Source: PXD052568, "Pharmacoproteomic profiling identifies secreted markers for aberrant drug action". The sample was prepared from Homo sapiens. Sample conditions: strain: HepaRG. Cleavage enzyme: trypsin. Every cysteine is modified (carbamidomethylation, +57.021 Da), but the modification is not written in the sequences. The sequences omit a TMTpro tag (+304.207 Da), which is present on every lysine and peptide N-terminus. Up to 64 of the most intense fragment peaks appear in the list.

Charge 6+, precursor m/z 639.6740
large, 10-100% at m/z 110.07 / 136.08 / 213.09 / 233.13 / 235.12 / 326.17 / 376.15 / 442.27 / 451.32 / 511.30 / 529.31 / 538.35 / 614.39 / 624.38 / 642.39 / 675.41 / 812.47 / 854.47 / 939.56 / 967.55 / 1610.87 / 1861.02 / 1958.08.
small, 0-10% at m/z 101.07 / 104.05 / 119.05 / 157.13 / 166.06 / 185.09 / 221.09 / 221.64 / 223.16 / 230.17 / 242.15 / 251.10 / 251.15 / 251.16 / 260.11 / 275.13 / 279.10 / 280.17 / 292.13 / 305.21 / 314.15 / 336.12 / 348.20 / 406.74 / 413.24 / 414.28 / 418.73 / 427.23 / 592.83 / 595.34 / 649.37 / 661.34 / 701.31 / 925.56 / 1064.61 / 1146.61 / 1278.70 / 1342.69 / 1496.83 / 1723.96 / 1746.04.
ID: HSLPDLPYDYGALEPHINAQIMQLHHSK
Confidence in the match: very high
Other possibilities: nothing close
PTMs: only the fixed ones
Bond coverage: 19 of 27
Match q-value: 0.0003
Source protein: Superoxide dismutase [Mn], mitochondrial (SOD2, P04179)
Location: 26-53
Organism: Homo sapiens
Neutral mass: 3832.000 Da
Explained peaks: 101.07 Q immonium; 104.05 M immonium; 110.07 H immonium; 136.08 Y immonium; 185.09 internal PD-CO; 213.09 internal PD; 221.09 internal YG; 221.64 b1++; 223.16 internal HI-CO; 235.12 internal PH; 242.15 internal QI; 251.10 internal YD-CO; 251.15 internal HI; 260.11 internal MQ; 275.13 internal HH; 279.10 internal YD; 292.13 internal YGA; 305.21 intact tag; 314.15 internal NAQ; 326.17 internal LPD; 336.12 internal DYG; 348.20 internal PHI; 376.15 internal PYD; 406.74 y4++; 414.28 a1; 418.73 b5-H2O++; 427.23 internal INAQ; 442.27 b1; 451.32 y1; 511.30 b2-H2O; 529.31 b2; 538.35 y2; 592.83 y7++; 614.39 a3; 624.38 b3-H2O; 642.39 b3; 649.37 y8++; 661.34 internal PHINAQ; 675.41 y3; 701.31 internal PDLPYD; 812.47 y4; 854.47 b5; 925.56 y5; 939.56 a6; 967.55 b6; 1064.61 b7; 1342.69 b9; 1496.83 y10; 1610.87 y11; 1723.96 y12; 1861.02 y13; 1958.08 y14